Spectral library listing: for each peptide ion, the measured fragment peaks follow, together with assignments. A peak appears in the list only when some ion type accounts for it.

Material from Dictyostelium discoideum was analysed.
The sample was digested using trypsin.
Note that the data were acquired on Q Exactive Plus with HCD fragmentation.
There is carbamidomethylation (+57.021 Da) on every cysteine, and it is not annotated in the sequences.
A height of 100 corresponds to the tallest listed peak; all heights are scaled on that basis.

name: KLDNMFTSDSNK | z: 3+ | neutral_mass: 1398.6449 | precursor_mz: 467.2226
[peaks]
129.103 | 86 = y1-H2O / 130.086 | 14 = y1-NH3 /
147.113 | 23 = y1 / 203.066 | 11 = int. SD /
244.130 | 11 = y2-NH3 / 261.156 | 22 = y2 /
326.151 | 18 = y6²⁺ / 348.188 | 25 = y3 /
454.229 | 29 = b4-NH3 / 461.219 | 95 = prec-H2O³⁺ /
463.215 | 21 = y4 / 471.258 | 24 = b4 /
550.247 | 65 = y5 / 585.270 | 27 = b5-NH3 /
602.294 | 79 = b5 / 651.295 | 100 = y6 /
749.363 | 17 = b6 / 780.356 | 10 = y7-H2O /
798.363 | 18 = y7
$$$$
Probability correct: 99%